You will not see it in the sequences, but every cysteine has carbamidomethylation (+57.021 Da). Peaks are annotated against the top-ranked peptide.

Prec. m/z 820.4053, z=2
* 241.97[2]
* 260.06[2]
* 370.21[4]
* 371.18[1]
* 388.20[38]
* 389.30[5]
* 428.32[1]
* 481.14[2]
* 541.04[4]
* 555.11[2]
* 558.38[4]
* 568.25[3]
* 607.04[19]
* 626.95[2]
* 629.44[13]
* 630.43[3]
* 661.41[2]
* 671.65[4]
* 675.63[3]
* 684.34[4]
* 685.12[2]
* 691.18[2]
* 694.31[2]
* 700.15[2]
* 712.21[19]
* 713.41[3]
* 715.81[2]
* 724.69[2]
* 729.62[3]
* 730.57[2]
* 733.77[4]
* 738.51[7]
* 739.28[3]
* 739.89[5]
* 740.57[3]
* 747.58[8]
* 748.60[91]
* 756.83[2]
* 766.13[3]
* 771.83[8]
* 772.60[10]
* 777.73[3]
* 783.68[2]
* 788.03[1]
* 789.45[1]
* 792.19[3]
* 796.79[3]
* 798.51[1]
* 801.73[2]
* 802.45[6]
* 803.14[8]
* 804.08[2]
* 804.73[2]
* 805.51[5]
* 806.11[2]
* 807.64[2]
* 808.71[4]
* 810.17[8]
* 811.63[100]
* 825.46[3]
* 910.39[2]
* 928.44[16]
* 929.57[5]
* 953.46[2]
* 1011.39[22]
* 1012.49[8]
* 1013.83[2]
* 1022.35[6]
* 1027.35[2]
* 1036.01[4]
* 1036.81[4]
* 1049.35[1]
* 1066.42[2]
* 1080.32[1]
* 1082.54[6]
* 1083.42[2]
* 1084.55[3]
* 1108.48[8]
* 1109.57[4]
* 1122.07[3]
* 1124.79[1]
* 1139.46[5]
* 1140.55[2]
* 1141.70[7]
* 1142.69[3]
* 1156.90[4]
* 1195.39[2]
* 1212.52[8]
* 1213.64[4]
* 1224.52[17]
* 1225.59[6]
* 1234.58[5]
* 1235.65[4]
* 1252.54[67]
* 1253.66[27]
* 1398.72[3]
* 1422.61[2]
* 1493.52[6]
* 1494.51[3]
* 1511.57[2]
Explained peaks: 241.97 b(3), 370.21 y(4)-H2O, 388.20 y(4), 389.30 y(4) iso1, 481.14 b(6)-H2O, 558.38 y(6), 607.04 y(13)++, 629.44 y(7), 630.43 y(7) iso1, 684.34 a(8), 712.21 b(8), 713.41 b(8) iso1, 747.58 b(17)++, 748.60 y(16)++, 811.63 precursor-H2O++, 825.46 b(9), 928.44 y(10), 929.57 y(10) iso1, 1011.39 b(11), 1012.49 b(11) iso1, 1082.54 b(12), 1083.42 b(12) iso1, 1084.55 y(11), 1139.46 b(13), 1140.55 b(13) iso1, 1141.70 y(12), 1142.69 y(12) iso1, 1212.52 y(13), 1213.64 y(13) iso1, 1224.52 a(14), 1234.58 b(14)-H2O, 1252.54 b(14), 1253.66 b(14) iso1, 1398.72 y(15), 1422.61 b(16), 1493.52 b(17), 1494.51 b(17) iso1
Candidate sequences:
#1 GSPGEAGRP(ox)GEAGLP(ox)GAK	0.99
Formula: C67H110N22O26; Calculated mass: 1638.7962 Da; Matched intensity: 73%; Bonds covered: 13 of 17; Protein match: Collagen alpha-1(I) chain (COL1A1, P02452); Position in protein: 521-538; Stretches of unproven order: G1-S2, G4-E5, G10-E11, P15-G16

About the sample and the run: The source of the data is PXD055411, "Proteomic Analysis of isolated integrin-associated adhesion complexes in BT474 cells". The biological material was derived from Homo sapiens. Isolated adhesion complexes digested to peptides; nanoACQUITY UPLC with 0.1% formic acid/acetonitrile gradient, LTQ-Orbitrap XL, Orbitrap MS at 30,000 resolution, top-12 ion trap MS/MS, dynamic exclusion. Conditions of this sample: strain: BT474; material: isolated integrin-associated adhesion complexes. Fragment masses are of low resolution, good to about 0.5 m/z.